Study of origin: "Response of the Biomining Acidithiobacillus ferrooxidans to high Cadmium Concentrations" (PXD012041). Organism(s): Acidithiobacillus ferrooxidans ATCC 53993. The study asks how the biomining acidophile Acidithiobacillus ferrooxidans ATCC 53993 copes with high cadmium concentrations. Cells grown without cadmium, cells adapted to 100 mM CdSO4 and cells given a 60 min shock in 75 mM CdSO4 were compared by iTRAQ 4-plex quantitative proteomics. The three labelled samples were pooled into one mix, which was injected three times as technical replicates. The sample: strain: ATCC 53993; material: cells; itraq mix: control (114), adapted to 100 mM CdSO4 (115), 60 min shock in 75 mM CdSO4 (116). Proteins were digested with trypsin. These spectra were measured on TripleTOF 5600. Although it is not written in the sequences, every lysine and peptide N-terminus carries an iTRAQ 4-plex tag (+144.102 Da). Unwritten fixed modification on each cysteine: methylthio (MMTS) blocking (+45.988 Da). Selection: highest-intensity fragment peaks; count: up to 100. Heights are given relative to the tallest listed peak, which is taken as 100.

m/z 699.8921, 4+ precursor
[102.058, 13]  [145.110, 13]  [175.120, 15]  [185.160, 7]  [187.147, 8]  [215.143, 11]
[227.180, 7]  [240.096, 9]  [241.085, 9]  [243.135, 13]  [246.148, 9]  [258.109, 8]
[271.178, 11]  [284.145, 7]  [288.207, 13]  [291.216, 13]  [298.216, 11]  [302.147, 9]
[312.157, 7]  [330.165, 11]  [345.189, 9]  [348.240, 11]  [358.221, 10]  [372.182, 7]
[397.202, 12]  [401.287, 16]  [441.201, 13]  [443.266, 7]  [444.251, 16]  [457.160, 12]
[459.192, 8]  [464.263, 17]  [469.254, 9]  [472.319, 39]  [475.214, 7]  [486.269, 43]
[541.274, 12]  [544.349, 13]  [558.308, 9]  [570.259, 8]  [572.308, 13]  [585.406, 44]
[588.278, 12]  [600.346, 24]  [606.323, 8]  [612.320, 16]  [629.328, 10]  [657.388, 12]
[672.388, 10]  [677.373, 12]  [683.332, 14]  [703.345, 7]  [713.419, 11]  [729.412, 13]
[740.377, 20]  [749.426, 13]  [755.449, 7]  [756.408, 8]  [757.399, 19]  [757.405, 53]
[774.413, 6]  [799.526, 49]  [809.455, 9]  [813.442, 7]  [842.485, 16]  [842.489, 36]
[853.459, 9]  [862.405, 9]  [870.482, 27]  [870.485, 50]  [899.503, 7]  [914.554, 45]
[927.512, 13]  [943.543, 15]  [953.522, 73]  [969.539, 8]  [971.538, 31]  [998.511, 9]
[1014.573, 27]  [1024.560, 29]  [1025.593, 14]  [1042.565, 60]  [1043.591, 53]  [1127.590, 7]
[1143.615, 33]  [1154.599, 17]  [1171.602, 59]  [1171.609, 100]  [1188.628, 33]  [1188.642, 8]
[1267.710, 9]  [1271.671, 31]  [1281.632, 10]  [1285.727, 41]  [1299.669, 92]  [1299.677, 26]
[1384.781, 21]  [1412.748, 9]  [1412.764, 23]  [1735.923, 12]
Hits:
1. QREAAGLTAEQLVLEEDTLLALIR (0.99)
Elemental formula: C119[13C]3H210N33[15N]O40; Calculated monoisotopic mass: 2795.5515 Da; Error: -4.3 ppm; From protein: Lon protease (lon-2, B7J6T4); Organism: Acidithiobacillus ferrooxidans
Peak labels:
y1 +R 175.120
y2 +I 288.207
y3 +L 401.287
y4 +A 472.319
y5 +L 585.406
y7 +TL 799.526
y8 +D 914.554
y9 +E 1043.591
y11 +LE 1285.727
y12 +V 1384.781
b3 +QRE 558.308
b6 +AAG 757.405
b7 +L 870.485
b8 +T 971.538
b8^2 486.269
b9 +A 1042.565
b10 +E 1171.609
b11 +Q 1299.677
b12 +L 1412.764
b13^2 +V 756.408
y2-17 271.178
y9-18 1025.593
y11-18 1267.710
b3-17 541.274
b4-17 612.320
b6-17 740.377
b7-17 853.459
b8-18 953.522
b9-18 1024.560
b10-17 1154.599
b11-18 1281.632
b15-18 1735.923
a6 729.412
a7 842.489
a8 943.543
a9 1014.573
a10 1143.615
a11 1271.671
DTL internal 330.165